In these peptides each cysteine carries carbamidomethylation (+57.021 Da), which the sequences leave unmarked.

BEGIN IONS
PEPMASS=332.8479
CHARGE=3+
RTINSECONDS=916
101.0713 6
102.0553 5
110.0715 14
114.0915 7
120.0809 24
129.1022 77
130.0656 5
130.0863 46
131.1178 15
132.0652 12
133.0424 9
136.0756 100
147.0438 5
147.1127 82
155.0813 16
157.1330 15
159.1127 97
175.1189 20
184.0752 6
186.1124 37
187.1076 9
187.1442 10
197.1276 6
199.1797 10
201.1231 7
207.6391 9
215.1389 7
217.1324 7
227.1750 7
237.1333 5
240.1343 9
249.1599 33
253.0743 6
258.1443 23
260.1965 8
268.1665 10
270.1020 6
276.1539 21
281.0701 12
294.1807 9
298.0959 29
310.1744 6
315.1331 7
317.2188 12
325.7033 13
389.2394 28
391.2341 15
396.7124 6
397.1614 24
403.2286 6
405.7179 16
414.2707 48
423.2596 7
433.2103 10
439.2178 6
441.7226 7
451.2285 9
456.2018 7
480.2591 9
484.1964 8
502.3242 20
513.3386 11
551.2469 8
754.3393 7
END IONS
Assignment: SVCHVPGLK, 0.99
Chemical formula: C43H73N13O12S
Monoisotopic mass: 995.5222 Da
Precursor mass error: -0.4 ppm
Backbone bonds with an ion: 7 of 8
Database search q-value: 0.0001
Source protein: E3 ubiquitin-protein ligase TRIM21 (TRIM21, P19474)
Observed mass: 995.522 Da
Fragment annotation:
* 147.11 = y1
* 260.20 = y2
* 317.22 = y3
* 159.11 = y3++
* 414.27 = y4
* 207.64 = y4++
* 513.34 = y5
* 325.70 = y6++
* 405.72 = y7++
* 187.11 = b2
* 484.20 = b4
* 129.10 = y1-H2O
* 130.09 = y1-NH3
* 456.20 = a4
* 268.17 = int PGL
* 110.07 = immonium H
* 133.04 = immonium C(cam)

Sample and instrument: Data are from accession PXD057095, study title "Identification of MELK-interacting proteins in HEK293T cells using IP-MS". The sample material stems from Homo sapiens. Sample details: strain: HEK293T; material: cell lysate; extract: anti-FLAG immunoprecipitate, 3×FLAG peptide eluate; time: 48 h after transfection. The proteins underwent trypsin digestion. Note that the data were acquired on Q Exactive HF with HCD fragmentation.